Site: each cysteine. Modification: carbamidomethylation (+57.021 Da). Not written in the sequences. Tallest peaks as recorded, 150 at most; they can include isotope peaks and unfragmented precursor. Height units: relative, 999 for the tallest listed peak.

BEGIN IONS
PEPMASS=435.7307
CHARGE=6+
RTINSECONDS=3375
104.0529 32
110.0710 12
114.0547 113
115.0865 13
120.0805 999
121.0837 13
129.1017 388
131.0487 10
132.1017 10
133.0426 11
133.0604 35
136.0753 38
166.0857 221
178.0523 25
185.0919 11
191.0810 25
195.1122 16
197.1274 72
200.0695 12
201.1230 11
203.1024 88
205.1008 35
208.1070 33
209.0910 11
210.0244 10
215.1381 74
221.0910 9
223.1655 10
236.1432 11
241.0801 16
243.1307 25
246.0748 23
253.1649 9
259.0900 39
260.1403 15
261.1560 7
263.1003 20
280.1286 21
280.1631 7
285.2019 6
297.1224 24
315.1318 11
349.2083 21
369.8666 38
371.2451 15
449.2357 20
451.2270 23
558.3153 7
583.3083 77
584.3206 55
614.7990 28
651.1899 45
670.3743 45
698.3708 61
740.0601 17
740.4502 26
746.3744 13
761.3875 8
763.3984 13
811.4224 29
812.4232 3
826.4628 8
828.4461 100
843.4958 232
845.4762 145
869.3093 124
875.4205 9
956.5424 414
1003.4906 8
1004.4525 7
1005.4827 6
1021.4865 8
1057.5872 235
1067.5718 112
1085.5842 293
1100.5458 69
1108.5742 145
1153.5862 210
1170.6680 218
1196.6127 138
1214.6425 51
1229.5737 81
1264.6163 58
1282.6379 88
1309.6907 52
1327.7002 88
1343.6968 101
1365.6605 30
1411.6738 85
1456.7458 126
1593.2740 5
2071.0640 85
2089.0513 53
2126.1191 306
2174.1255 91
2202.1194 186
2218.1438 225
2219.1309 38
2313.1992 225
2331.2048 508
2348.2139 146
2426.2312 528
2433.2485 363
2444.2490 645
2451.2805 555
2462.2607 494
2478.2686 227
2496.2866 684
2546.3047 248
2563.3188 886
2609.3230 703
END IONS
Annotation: 166.09: y1; 280.13: y2; 1153.59: y9; 1282.64: y10; 1411.67: y11; 2496.29: y20; 114.05: b1; 185.09: b2; 584.32: b5; 349.21: b6^2+; 828.45: b7; 956.54: b8; 1085.58: b9; 1327.70: b11; 1456.75: b12; 2071.06: b17; 2202.12: b18; 2444.25: b20; 263.10: y2-17; 1264.62: y10-18; 2478.27: y20-18; 811.42: b7-17; 1067.57: b9-18; 1309.69: b11-18; 2313.20: b19-17; 2426.23: b20-18; 1057.59: a9; 2174.13: a18; 2609.32: p; 215.14: internal EL-28; 241.08: internal EE-18; 243.13: internal EL; 259.09: internal EE; 260.14: internal MK; 285.20: internal RK; 558.32: internal IRKC; 104.05: imm M; 120.08: imm F; 133.04: imm C(cam); 121.08: imm F isotope; 812.42: b7-17 isotope
Best match: (+42.01)-AASRRLMKELEEIRKCGMKNF
Reliability: 99%
PTMs: acetylation on the N-terminus; Molecular formula: C110H189N35O32S3; Precursor mass error: +0.2 ppm; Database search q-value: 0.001; Protein: Ubiquitin-conjugating enzyme E2 L3 (Ube2l3, P68037); Species: Mus musculus; Residues whose order the peaks leave open: S3-R5, I13-G17

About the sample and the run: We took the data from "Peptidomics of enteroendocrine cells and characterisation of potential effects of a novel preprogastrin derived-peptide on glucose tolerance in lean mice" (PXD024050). Taxon: Mus musculus. The peptides were analyzed without enzymatic digestion. Which instrument? Q Exactive.